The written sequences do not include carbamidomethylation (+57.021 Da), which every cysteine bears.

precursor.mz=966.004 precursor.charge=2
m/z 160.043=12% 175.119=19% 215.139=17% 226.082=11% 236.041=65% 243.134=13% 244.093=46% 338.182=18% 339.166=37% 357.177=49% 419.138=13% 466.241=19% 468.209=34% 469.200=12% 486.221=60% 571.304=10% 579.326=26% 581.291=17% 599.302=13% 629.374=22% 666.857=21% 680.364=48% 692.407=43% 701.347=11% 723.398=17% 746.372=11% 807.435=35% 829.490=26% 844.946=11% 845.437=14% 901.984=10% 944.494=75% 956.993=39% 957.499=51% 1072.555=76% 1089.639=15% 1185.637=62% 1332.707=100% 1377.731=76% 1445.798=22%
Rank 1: ELNEIFLQHDLLQYR (near certain, 99%)
Modified residues: none | Elemental formula: C88H135N23O26 | Theoretical neutral mass: 1929.9949 Da | Explained intensity: 75% | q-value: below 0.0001 | Protein: Creatinase (NEMVEDRAFT_v1g166808, A7S5W0) | Protein positions: 281-295 | Taxon: Nematostella vectensis | Observed mass: 1929.993 Da
Ions assigned: 175.12 -> y1, 215.14 -> a2, 226.08 -> internal-NE-H2O, 243.13 -> b2, 244.09 -> internal-NE, 338.18 -> y2, 339.17 -> b3-H2O, 357.18 -> b3, 466.24 -> y3, 468.21 -> b4-H2O, 486.22 -> b4, 571.30 -> a5, 579.33 -> y4, 581.29 -> b5-H2O, 599.30 -> b5, 666.86 -> y10++, 692.41 -> y5, 723.40 -> y11++, 746.37 -> b6, 807.44 -> y6, 844.95 -> y13++, 944.49 -> y7, 956.99 -> precursor-H2O++, 957.50 -> precursor-NH3++, 1072.56 -> y8, 1185.64 -> y9, 1332.71 -> y10, 1445.80 -> y11

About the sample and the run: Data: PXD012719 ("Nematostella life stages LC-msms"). The sample originates from Nematostella vectensis. Enzymatic digestion was performed using trypsin. Run on Q Exactive, fragmented with HCD.